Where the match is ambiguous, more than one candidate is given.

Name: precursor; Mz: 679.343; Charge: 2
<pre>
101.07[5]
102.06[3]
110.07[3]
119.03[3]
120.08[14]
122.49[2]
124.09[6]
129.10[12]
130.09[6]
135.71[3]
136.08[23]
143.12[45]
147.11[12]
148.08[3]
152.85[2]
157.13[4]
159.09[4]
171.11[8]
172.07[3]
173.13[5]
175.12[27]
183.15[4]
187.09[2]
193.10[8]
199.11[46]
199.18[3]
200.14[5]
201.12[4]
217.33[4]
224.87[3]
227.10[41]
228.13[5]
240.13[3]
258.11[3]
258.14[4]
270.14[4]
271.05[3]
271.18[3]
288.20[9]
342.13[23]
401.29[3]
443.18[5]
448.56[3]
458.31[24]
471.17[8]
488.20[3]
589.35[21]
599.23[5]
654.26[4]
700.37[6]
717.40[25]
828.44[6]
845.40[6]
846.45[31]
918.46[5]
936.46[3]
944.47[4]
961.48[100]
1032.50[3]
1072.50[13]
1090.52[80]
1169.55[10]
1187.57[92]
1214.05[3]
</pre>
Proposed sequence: GIPEDEQMGLLR
Posterior probability: 99%
Alternatives: n/a
Matched intensity: 76% | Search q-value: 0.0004 | Protein: Myosin-9 (Myh9, Q62812) | Residues: 330-341 | Protein's organism: Rattus norvegicus | Precursor neutral mass: 1356.671 Da | Residues whose order the peaks leave open: G1-I2
Annotated peaks:
m/z 175.12: y1
m/z 288.20: y2
m/z 401.29: y3
m/z 458.31: y4
m/z 589.35: y5
m/z 717.40: y6
m/z 846.45: y7
m/z 961.48: y8
m/z 1090.52: y9
m/z 1187.57: y10
m/z 171.11: b2
m/z 271.18: y2-NH3
m/z 700.37: y6-NH3
m/z 828.44: y7-H2O
m/z 1072.50: y9-H2O
m/z 1169.55: y10-H2O
m/z 143.12: a2
m/z 199.11: internal PE-CO
m/z 227.10: internal PE
m/z 258.11: internal EQ
m/z 342.13: internal PED
m/z 471.17: internal PEDE
m/z 599.23: internal PEDEQ
m/z 101.07: immonium Q
m/z 102.06: immonium E

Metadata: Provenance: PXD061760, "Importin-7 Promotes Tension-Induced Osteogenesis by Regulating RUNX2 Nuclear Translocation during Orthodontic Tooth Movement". Derived from Rattus norvegicus. Conditions of this sample: material: bone marrow mesenchymal stem cells (lysate); pull-down: IgG control; extract: immunoprecipitate. Enzymatic digestion was performed using trypsin. The spectra were recorded on Q Exactive. Charge deconvolution was applied to those fragments whose charge was readable.